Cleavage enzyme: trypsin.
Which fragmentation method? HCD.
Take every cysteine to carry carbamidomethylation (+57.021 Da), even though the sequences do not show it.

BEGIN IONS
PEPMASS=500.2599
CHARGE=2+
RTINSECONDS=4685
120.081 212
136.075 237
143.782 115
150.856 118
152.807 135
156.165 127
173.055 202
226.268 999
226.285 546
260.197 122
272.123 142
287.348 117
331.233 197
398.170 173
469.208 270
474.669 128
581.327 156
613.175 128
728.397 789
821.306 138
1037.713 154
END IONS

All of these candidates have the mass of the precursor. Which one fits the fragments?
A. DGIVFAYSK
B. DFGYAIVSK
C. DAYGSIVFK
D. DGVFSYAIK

Answer: D (DGVFSYAIK). Matched b and y ions: 1 for A, 0 for B, 0 for C and 6 for D.

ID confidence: 99%
Labelled peaks:
728.40,y6
469.21,int(FSYA)
136.08,Y immonium
120.08,F immonium
173.06,b2
331.23,y3
398.17,int(FSY)
581.33,y5
272.12,b3
260.20,y2